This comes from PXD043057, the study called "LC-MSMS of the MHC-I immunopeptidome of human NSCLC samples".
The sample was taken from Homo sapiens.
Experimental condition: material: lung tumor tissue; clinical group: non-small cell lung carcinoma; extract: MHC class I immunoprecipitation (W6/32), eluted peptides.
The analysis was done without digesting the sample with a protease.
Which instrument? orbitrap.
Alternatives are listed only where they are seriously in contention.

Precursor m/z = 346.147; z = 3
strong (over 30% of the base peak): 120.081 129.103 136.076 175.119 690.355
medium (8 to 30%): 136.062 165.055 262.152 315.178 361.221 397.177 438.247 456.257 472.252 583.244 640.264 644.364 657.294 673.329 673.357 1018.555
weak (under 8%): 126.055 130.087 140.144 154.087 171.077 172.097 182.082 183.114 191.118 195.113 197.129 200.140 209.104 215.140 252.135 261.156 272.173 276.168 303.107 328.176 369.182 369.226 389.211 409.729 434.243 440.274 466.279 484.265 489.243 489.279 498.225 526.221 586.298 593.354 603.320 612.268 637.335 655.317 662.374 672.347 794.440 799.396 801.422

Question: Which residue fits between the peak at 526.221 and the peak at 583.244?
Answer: The interval measures 57.023 and matches glycine (G), residue mass 57.021.

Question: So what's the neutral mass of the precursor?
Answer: 1035.419 Da, from (m/z − 1.00728) × 3.

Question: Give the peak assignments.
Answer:
182.082 y1 +Y
397.177 b3 +RCH
526.221 b4 +E
583.244 b5 +G
640.264 b6 +G
369.182 a3
498.225 a4
612.268 a6
136.076 imm Y

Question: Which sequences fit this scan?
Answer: RCHEGGQSY
Est. probability: 95%

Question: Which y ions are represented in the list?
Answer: y1.

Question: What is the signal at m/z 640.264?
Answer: That peak, m/z 640.264, is b6: the first 6 residues (RCHEGG), charge 1+.

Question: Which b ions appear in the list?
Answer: b3, b4, b5 and b6.